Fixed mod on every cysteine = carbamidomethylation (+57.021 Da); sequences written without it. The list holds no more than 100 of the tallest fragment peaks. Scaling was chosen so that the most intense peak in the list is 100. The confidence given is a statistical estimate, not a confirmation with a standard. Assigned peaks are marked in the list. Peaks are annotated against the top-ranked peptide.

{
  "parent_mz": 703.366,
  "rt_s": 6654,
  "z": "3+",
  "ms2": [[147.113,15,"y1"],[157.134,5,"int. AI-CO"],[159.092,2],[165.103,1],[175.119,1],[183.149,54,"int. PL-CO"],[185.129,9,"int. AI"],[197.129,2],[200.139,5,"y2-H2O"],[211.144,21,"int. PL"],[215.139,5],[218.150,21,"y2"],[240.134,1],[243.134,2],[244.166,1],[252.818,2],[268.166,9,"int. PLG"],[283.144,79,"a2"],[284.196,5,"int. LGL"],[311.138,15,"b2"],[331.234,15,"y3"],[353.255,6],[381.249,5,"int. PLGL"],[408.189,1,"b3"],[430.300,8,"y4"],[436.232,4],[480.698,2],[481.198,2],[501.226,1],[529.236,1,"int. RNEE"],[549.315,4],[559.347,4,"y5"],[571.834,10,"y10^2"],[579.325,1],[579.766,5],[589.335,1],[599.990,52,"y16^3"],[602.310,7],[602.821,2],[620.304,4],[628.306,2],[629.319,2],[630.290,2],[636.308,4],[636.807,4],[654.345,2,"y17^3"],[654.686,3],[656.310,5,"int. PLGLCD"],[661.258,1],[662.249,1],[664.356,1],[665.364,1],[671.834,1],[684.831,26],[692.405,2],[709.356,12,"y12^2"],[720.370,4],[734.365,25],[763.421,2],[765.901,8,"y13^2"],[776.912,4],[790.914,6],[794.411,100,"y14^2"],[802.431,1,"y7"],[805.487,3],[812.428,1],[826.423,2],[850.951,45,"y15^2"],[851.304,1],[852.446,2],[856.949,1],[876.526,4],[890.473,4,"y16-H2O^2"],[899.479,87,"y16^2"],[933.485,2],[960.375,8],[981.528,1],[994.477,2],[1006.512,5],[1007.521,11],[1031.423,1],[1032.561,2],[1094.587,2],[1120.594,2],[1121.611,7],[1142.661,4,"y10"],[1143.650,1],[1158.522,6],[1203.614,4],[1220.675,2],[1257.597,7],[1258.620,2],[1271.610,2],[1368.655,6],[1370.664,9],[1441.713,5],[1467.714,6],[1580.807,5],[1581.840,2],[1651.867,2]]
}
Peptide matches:
1. FYPLGLCDAIRNEEVLAK 0.99
Mods: only the fixed ones; Molecular formula: C95H150N24O28S; Theoretical neutral mass: 2107.0772 Da; Bond coverage: 13 of 17; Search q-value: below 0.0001; Residues whose order the peaks leave open: C7-D8, A9-R11, N12-E13

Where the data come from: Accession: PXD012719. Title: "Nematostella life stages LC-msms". This sample is of Nematostella vectensis origin. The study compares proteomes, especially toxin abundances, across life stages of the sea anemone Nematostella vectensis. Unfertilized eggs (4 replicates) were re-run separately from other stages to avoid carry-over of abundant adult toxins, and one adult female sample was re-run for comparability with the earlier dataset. The proteins had been digested by trypsin. Instrument: Q Exactive; fragmentation: HCD.